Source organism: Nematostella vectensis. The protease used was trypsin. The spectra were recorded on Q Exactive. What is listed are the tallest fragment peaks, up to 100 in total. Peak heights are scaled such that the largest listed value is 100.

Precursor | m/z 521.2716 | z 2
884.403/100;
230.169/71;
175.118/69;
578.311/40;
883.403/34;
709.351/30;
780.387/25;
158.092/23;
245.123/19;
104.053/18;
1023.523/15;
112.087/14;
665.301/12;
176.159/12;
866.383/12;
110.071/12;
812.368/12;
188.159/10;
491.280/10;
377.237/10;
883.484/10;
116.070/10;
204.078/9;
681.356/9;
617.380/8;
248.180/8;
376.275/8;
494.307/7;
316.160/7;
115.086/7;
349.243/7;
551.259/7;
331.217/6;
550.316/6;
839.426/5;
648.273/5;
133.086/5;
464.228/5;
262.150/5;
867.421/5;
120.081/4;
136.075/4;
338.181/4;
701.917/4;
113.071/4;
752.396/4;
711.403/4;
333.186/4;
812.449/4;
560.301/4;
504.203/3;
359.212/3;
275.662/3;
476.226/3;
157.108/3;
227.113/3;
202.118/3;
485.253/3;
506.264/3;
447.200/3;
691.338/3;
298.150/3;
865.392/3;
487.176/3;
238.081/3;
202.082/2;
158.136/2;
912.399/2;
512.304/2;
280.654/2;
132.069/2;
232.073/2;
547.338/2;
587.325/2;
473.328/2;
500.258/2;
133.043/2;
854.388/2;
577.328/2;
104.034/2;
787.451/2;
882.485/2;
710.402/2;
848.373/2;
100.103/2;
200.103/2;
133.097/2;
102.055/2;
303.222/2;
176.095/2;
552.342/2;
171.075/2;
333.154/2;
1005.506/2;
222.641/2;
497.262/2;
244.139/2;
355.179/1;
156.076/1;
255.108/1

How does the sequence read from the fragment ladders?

Neutral mass 1040.529 Da (precursor m/z 521.2716, 2+).

For the y series, read from the C-terminus and start from water plus a proton (19.018):
y1 175.118: +156.100 = R
y2 262.150: +87.032 = S
y3 333.186: +71.036 = A
y4 464.228: +131.042 = M
y5 551.259: +87.031 = S
y6 665.301: +114.042 = N
The whole peptide (MH+) lies 376.23 above the last y ion, matching F with the terminal +229.16

b series, read from the N-terminus, starting from a proton (1.007):
b1 377.237: +376.230 = F with the terminal +229.16
b2 491.280: +114.043 = N
b3 578.311: +87.031 = S
b4 709.351: +131.040 = M
b5 780.387: +71.036 = A
b6 867.421: +87.034 = S
Gap from the last b ion to MH+ - H2O: 156.10 = R

The spectrum is assigned to [TMT6plex]-FNSMASR, calculated mass 1040.528 Da.

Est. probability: 0.99
Assignments: 104.053 imm. M, 112.087 imm. R-NH3, 120.081 imm. F, 157.108 y1-H2O, 158.092 y1-NH3, 175.118 y1, 230.169 intact tag, 244.139 y2-H2O, 245.123 y2-NH3, 262.150 y2, 316.160 y3-NH3, 333.154 y6²⁺, 333.186 y3, 349.243 a1, 377.237 b1, 447.200 y4-NH3, 464.228 y4, 491.280 b2, 550.316 a3, 551.259 y5, 560.301 b3-H2O, 578.311 b3, 648.273 y6-NH3, 665.301 y6, 681.356 a4, 691.338 b4-H2O, 709.351 b4, 752.396 a5, 780.387 b5, 839.426 a6, 867.421 b6